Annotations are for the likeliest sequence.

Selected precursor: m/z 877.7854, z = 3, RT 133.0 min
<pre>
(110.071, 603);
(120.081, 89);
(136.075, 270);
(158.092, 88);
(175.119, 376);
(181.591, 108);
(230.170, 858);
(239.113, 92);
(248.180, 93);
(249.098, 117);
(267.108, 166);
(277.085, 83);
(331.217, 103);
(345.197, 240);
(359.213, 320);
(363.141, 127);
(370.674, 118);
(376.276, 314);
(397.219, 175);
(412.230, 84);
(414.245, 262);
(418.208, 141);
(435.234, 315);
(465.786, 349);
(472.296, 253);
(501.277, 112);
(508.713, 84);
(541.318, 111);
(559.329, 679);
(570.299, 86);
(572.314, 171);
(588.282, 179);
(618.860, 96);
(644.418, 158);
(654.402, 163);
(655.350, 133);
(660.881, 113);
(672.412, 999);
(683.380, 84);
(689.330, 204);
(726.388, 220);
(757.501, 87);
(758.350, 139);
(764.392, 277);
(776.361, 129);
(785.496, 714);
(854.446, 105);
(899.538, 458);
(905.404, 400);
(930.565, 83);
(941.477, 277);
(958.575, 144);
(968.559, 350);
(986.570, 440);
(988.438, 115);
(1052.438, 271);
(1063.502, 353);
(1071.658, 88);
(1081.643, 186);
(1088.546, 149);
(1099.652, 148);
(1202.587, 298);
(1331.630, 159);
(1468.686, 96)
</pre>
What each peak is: 175.119: y1 +R, 414.245: y4 +PAA, 501.277: y5 +S, 572.314: y6 +A, 359.213: b1 +[+229.1629]-E, 472.296: b2 +I, 559.329: b3 +S, 672.412: b4 +L, 785.496: b5 +L, 899.538: b6 +N, 986.570: b7 +S, 1099.652: b8 +I, 618.860: b9++ +H, 683.380: b10++ +E, 158.092: y1-NH3, 397.219: y4-NH3, 655.350: y7-CH4SO, 726.388: y8-CH4SO, 854.446: y9-CH4SO, 941.477: y10-CH4SO, 1088.546: y11-CH4SO, 1202.587: y12-CH4SO, 1331.630: y13-CH4SO, 1468.686: y14-CH4SO, 541.318: b3-H2O, 654.402: b4-H2O, 968.559: b7-H2O, 1081.643: b8-H2O, 331.217: a1, 644.418: a4, 757.501: a5, 958.575: a7, 1071.658: a8, 239.113: internal-HE-CO, 249.098: internal-HE-H2O, 267.108: internal-HE, 110.071: imm. H, 120.081: imm. F, 230.170: cleaved tag
Top candidate: [+229.1629]-EISLLNSIHENFSQAM[+15.9949]ASPAAR
Certainty: confident
Elemental formula: C110[13C]4H184N31[15N]O37S
Monoisotopic mass: 2630.3325 Da
Neutral mass: 2630.334 Da

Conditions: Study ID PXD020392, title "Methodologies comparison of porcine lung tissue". The origin of the sample is Sus scrofa domesticus. Sample conditions: material: lung tissue; tmt mix: control and hydrogen sulfide inhalation lung samples; fraction: fraction 4. Proteins were proteolysed with trypsin. Acquired on Orbitrap Fusion Lumos with HCD.